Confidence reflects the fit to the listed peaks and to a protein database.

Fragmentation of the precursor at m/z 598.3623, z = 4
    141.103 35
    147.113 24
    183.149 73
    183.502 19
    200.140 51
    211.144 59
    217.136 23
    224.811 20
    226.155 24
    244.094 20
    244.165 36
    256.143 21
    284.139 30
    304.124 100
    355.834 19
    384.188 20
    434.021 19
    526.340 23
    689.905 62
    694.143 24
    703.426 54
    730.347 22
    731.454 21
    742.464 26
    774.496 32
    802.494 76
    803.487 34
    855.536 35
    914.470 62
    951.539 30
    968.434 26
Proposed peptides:
* APPRLPAVPLPSAQTLALAGPKPK (prob. 90%)
Mods: none
Chemical formula: C111H188N30O28
Calculated mass: 2389.4209 Da
Precursor error: -0.4 ppm
Organism: Bos taurus
Stretches of unproven order: A1-A7, P9-L10, P11-A19, G20-K22
Assigned peaks:
  802.494 b8
  689.905 y14++
  703.426 b7
  244.165 y2
  141.103 a2
  774.496 a8
  226.155 y2-H2O
  147.113 y1
  526.340 y5
  384.188 PSAQ internal

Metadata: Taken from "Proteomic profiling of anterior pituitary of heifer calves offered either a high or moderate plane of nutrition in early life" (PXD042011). Species sampled: Bos taurus. Recorded for this sample: material: anterior pituitary; time: 21 weeks of age. Enzymatic digestion was performed using trypsin. Acquisition: HCD on Q Exactive HF.